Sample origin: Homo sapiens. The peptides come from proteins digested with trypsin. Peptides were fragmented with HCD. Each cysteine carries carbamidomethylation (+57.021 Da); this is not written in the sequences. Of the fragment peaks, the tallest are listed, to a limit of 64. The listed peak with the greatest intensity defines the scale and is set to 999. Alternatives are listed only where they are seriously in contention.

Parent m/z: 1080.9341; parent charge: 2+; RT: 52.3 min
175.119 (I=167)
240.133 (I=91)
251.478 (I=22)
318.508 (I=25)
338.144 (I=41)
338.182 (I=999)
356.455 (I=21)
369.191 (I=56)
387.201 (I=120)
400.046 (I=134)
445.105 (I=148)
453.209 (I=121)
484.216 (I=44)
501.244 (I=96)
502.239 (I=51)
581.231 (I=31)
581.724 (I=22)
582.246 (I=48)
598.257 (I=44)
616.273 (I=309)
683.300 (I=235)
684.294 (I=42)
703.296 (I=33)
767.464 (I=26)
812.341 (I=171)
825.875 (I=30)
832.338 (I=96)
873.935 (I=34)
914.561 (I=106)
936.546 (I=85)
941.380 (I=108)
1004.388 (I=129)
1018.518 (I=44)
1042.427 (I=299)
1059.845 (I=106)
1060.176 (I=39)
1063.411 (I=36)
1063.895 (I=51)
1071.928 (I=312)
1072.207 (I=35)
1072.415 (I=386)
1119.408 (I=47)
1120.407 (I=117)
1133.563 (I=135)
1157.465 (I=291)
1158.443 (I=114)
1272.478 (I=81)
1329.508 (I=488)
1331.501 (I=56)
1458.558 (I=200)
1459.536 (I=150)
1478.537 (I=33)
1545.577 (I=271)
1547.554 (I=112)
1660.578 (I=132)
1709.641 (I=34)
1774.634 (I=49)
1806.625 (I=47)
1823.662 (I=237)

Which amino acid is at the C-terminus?
Residue: arginine (R).

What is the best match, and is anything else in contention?
[Gln->pyro-Glu]-QKFNDSEGDDTEETEDYR
Probability correct: 99%

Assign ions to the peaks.
- 175.119: y1
- 240.133: b2
- 338.182: y2
- 369.191: b3-H2O
- 387.201: b3
- 453.209: y3
- 484.216: b4-NH3
- 501.244: b4
- 582.246: y4
- 598.257: b5-H2O
- 616.273: b5
- 683.300: y5
- 703.296: b6
- 812.341: y6
- 832.338: b7
- 941.380: y7
- 1004.388: b9
- 1042.427: y8
- 1071.928: prec-H2O²⁺
- 1072.415: prec-NH3²⁺
- 1119.408: b10
- 1157.465: y9
- 1272.478: y10
- 1329.508: y11
- 1331.501: b12-H2O
- 1458.558: y12
- 1478.537: b13
- 1545.577: y13
- 1660.578: y14
- 1774.634: y15
- 1806.625: b16-NH3
- 1823.662: b16

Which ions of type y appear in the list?
y1, y2, y3, y4, y5, y6, y7, y8, y9, y10, y11, y12, y13, y14 and y15.

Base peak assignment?
The annotation at m/z 338.182 is y2, which stands for the last 2 residues (YR), charge 1+.

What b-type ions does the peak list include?
b2, b3, b4, b5, b6, b7, b9, b10, b13 and b16.